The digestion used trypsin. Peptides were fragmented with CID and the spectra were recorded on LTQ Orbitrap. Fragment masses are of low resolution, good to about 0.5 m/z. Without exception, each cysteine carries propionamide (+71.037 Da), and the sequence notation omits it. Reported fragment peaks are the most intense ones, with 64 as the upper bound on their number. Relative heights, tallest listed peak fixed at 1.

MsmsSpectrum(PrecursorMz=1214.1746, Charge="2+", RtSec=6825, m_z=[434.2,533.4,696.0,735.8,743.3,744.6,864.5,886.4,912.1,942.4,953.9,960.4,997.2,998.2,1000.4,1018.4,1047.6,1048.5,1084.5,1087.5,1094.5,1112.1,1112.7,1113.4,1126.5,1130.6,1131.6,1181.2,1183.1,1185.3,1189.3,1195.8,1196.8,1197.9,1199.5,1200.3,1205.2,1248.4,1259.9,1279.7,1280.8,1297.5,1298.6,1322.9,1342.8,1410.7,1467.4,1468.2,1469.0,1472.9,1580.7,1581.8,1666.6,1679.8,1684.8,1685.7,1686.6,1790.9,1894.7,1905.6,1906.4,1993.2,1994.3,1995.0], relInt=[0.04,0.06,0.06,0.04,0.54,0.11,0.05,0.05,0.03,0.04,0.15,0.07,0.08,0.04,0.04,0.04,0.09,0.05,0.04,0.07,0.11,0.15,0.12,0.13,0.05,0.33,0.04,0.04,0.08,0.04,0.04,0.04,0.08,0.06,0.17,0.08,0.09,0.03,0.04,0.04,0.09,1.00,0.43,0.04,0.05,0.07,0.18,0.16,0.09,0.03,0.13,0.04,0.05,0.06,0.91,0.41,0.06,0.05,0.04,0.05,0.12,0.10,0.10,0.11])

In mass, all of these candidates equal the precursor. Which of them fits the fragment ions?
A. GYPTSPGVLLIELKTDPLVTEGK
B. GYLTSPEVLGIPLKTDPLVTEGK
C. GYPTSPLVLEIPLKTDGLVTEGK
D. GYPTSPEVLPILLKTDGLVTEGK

The answer is B.

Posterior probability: 0.99
Fragment matches: y12 = 1297.5, b16 = 1684.8, y7 = 743.3, y12 13C = 1298.6, b16 13C = 1685.7, b11 = 1130.6, y18^2+ = 953.9, y15 = 1580.7, b11-H2O or b21^2+ = 1112.7, y19 13C = 1994.3, y19 = 1993.2, y20^2+ = 1047.6, p-H2O^2+ = 1205.2, y19^2+ = 997.2, y10 = 1087.5, y13 = 1410.7, b9 = 960.4, y16 = 1679.8, y5 = 533.4, y17-H2O = 1790.9, b11 13C = 1131.6, y12-H2O = 1279.7, y15 13C = 1581.8, y4 = 434.2, b13-H2O = 1322.9